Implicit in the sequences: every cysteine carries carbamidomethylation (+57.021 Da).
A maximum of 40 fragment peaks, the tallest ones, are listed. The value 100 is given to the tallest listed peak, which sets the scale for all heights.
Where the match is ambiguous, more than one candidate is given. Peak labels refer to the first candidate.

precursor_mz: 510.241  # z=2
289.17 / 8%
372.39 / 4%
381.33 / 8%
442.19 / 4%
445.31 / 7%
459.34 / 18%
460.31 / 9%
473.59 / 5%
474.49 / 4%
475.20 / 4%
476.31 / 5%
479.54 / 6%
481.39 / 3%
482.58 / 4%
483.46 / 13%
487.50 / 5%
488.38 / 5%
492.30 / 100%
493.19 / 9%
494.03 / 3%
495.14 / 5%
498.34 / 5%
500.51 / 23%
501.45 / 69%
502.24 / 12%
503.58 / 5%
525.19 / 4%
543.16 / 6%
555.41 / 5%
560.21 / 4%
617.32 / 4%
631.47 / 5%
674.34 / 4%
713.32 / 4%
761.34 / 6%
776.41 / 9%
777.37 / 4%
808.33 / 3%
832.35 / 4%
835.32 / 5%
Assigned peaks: y2+ (289.17), y4+ (459.34), prec-H2O++ (501.45), y5+ (560.21), y6+ (617.32), y7+ (674.34), b8-H2O+ (713.32), y8+ (761.34)
Interpretation: EESGGTGLNR 99%
Elemental formula: C39H66N14O18
Calculated mass: 1018.4680 Da
Explained intensity: 28%
Bonds covered: 6 of 9
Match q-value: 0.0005
Neutral mass: 1018.467 Da

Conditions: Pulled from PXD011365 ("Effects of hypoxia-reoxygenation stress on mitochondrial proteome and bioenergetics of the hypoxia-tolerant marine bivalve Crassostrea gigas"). The sample comes from Magallana gigas. The sample: material: gill mitochondria; extract: phosphoprotein-enriched mitochondrial proteins. The digestion used trypsin. Fragment tolerance: 0.5 m/z.